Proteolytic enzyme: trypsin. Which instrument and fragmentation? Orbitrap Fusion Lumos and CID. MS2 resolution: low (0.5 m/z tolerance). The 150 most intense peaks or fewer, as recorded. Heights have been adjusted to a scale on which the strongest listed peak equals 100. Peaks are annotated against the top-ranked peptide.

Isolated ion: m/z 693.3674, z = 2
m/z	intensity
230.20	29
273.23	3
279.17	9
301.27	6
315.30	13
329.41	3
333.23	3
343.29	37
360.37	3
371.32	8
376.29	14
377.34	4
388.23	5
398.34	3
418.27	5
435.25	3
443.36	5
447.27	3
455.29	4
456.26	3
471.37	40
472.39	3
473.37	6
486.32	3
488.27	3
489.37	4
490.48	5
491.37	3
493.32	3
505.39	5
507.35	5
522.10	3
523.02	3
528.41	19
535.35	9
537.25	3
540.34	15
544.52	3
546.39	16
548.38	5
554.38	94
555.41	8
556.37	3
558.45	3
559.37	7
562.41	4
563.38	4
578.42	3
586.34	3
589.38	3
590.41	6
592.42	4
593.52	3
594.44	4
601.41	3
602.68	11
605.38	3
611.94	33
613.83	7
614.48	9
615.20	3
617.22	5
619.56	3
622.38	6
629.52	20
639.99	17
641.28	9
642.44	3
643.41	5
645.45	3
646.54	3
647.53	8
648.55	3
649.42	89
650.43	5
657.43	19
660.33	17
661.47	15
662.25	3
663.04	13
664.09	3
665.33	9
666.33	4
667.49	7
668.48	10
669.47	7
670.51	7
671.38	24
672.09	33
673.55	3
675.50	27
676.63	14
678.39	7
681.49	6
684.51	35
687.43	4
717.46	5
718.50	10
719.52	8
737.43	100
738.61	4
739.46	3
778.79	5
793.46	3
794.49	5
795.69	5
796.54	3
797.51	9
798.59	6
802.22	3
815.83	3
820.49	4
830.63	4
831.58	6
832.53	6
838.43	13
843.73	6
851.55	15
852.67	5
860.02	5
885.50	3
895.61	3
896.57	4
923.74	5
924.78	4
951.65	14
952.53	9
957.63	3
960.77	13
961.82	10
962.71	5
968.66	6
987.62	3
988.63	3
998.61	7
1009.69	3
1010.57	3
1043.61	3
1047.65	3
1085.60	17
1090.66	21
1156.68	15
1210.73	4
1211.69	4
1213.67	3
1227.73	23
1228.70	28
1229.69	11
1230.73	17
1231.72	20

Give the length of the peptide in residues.
10 residues long.

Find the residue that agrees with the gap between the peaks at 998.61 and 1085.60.
It works out to 86.99, which fits serine (S) (residue mass 87.03).

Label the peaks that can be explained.
279.17 y2 +PY, 435.25 y3 +R, 548.38 y4 +L, 649.42 y5 +T, 851.55 y7 +SD, 998.61 y8 +F, 1085.60 y9 +S, 301.27 b1 +[TMT6plex]-A, 388.23 b2 +S, 535.35 b3 +F, 622.38 b4 +S, 737.43 b5 +D, 838.43 b6 +T, 951.65 b7 +L, 554.38 b8 2+ +R, 820.49 b6-H2O, 1090.66 b8-NH3, 273.23 a1, 360.37 a2, 507.35 a3, 684.51 prec-H2O 2+, 650.43 y5 13C, 738.61 b5 13C, 852.67 y7 13C, 952.53 b7 13C

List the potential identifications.
[TMT6plex]-ASFSDTLRPY
Reliability: 99%